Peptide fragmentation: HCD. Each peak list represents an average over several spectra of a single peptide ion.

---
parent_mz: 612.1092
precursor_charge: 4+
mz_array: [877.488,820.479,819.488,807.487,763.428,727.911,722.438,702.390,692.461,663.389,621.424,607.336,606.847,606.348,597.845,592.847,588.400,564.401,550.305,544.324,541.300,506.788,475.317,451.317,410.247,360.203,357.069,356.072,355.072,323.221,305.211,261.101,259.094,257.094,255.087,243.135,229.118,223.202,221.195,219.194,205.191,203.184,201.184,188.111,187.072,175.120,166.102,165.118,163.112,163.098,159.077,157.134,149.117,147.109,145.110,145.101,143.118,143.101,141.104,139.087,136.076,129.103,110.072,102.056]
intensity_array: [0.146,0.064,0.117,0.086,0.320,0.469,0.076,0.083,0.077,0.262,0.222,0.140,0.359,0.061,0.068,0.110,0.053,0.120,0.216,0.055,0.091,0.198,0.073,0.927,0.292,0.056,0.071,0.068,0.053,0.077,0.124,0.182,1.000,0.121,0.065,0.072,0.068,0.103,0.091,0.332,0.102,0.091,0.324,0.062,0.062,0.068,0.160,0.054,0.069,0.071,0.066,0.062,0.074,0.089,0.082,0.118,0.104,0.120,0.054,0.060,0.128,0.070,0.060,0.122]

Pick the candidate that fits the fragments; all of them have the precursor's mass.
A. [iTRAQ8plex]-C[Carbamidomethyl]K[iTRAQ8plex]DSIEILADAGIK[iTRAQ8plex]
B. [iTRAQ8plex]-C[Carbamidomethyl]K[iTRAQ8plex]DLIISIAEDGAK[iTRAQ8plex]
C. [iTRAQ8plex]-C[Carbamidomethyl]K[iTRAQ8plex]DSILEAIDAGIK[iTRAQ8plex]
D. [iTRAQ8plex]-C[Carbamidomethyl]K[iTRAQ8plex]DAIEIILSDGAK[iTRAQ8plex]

Answer: C
Matches (b and y ions) = 10 for A, 2 for B, 12 for C and 3 for D.

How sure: high, 99%
Peak identities: E immonium at 102.056, intact tag at 305.211, y1 at 451.317, b3(2+) at 506.788, b4-H2O(2+) at 541.300, b4(2+) at 550.305, y2 at 564.401, b5-H2O(2+) at 597.845, b5(2+) at 606.847, y3 at 621.424, b6(2+) at 663.389, y4 at 692.461, b7(2+) at 727.911, b8(2+) at 763.428, y5 at 807.487, b10(2+) at 877.488